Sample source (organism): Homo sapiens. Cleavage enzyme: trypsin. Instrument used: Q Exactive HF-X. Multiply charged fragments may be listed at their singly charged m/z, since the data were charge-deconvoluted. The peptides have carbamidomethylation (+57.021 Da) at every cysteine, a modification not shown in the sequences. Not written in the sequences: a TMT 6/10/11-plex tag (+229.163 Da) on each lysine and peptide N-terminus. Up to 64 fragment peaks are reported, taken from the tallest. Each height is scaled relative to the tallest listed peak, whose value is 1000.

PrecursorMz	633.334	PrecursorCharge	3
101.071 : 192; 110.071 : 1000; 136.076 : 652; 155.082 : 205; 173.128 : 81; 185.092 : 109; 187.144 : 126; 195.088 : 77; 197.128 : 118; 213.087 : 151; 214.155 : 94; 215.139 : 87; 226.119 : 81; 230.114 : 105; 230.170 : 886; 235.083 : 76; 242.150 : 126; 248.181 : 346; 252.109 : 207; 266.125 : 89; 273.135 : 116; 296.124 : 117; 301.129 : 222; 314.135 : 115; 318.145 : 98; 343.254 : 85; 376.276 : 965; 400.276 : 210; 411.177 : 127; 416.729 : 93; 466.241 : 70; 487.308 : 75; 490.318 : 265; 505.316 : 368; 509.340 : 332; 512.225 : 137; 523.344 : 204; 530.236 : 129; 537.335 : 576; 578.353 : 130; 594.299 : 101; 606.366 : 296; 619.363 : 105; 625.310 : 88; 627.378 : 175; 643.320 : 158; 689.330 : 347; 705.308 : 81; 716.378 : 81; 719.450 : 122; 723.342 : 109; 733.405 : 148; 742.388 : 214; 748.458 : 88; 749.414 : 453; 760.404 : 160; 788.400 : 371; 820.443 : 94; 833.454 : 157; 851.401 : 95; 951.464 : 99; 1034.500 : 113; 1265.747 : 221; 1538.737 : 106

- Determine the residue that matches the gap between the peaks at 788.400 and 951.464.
  The gap is 163.064, which matches tyrosine (Y), residue mass 163.063.

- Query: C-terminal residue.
  That is lysine (K).

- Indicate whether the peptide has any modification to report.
  Modifications to report: none.

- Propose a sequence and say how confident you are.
  TEGDGVYTLNNEK [0.99]

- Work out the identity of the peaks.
  y1 (376.28); cleaved tag (230.17); immonium Y (136.08); b6 (788.40); y2 (505.32); b5 (689.33); a6 (760.40); y4 (733.41); b8-H2O (1034.50); y3 (619.36); b7 (951.46); y4-NH3 (716.38); y2-H2O (487.31)

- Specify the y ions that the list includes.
  y1, y2, y3 and y4.

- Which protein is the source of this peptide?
  Haptoglobin (HP, P00738), residues 119 to 131.

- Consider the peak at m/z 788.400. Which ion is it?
  The peak at m/z 788.400 comes from b6, that is, the first 6 residues (TEGDGV), charge 1+.

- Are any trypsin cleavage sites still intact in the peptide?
  It has none.